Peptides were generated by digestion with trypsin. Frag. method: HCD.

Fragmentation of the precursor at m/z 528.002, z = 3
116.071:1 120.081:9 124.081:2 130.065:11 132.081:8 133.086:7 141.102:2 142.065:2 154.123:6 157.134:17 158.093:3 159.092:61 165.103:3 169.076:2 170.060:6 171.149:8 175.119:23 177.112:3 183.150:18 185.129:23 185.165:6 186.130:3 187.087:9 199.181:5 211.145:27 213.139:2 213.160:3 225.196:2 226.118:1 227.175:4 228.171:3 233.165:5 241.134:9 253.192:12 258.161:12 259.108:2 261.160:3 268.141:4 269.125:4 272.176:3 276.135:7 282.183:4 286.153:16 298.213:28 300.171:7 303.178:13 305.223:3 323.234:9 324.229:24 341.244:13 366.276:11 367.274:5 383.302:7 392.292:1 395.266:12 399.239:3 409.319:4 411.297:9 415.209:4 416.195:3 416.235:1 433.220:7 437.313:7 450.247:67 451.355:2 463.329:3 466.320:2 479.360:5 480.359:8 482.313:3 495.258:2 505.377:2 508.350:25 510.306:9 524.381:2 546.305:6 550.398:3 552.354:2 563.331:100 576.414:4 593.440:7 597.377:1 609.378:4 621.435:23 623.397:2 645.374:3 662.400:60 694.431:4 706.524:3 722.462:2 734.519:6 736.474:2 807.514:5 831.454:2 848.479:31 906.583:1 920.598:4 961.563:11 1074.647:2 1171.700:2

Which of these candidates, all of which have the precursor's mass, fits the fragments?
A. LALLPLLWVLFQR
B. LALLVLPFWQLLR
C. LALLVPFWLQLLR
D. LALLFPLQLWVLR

The peptide is LALLPLLWVLFQR (A). b and y ions matched: 16 for A, 5 for B, 5 for C and 5 for D.

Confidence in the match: 99%
Peak assignments: imm(F) at 120.081 | a2 at 157.134 | y1-NH3 at 158.093 | imm(W) at 159.092 | y1 at 175.119 | LP-CO internal at 183.150 | b2 at 185.129 | VL-CO internal at 185.165 | LL-CO internal at 199.181 | LP internal at 211.145 | VL internal at 213.160 | LL internal at 227.175 | LF-CO internal at 233.165 | LF internal at 261.160 | LW-CO internal at 272.176 | FQ internal at 276.135 | y2-NH3 at 286.153 | b3 at 298.213 | LW internal at 300.171 | y2 at 303.178 | LLP internal at 324.229 | a4 at 383.302 | ALLP internal at 395.266 | LWV internal at 399.239 | b4 at 411.297 | y3-NH3 at 433.220 | LLPL internal at 437.313 | y3 at 450.247 | a5 at 480.359 | b5 at 508.350 | PLLW internal at 510.306 | y4-NH3 at 546.305 | y4 at 563.331 | a6 at 593.440 | PLLWV internal at 609.378 | b6 at 621.435 | y5-NH3 at 645.374 | y5 at 662.400 | a7 at 706.524 | PLLWVL internal at 722.462 | b7 at 734.519 | y6-NH3 at 831.454 | y6 at 848.479 | b8 at 920.598 | y7 at 961.563 | y8 at 1074.647 | y9 at 1171.700